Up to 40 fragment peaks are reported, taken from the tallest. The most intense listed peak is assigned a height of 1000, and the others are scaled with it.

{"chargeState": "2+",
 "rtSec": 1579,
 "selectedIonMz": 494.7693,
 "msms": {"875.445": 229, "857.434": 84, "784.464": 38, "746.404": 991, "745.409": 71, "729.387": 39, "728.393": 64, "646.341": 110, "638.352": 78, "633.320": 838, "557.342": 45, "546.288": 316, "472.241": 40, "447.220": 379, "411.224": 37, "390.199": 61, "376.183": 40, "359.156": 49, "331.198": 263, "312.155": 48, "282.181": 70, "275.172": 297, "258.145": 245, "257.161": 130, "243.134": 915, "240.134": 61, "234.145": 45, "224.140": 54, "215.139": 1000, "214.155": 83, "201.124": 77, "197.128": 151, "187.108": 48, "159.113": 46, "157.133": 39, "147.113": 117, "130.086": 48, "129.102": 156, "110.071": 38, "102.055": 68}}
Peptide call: LEISVGDQK, 0.99
Precursor mass error: +0.4 ppm
Share of listed intensity explained: 82%
From protein: Beta-lactamase-inhibitor-like PepSY-like domain-containing protein (Fjoh_0639, A5FMA0)
Peak identities:
y(1) 147.113
y(2) 275.172
y(3) 390.199
y(4) 447.220
y(5) 546.288
y(6) 633.320
y(7) 746.404
y(8) 875.445
b(2) 243.134
y(1)-H2O 129.102
y(1)-NH3 130.086
y(2)-H2O 257.161
y(2)-NH3 258.145
y(7)-H2O 728.393
y(8)-H2O 857.434
a(2) 215.139
internal SV-CO 159.113
internal SV 187.108
internal IS 201.124
internal SVGD 359.156
imm(E) 102.055

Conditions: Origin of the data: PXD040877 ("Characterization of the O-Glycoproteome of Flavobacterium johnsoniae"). Sampled organism(s): Flavobacterium johnsoniae UW101. The study characterises the O-glycoproteome of the gliding Bacteroidota bacterium Flavobacterium johnsoniae, identifying glycosylation sites and the major glycan structure. Cells were fractionated into membrane (cell envelope), soluble and culture fluid fractions. Each fraction was separated by SDS-PAGE into 12 bands and analysed. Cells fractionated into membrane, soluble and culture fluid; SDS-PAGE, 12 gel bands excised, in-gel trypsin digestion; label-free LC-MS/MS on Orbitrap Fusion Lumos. The sample: strain: UW101; extract: SDS-PAGE gel bands, trypsin digest. Protease: trypsin. The instrument used was Orbitrap Fusion Lumos.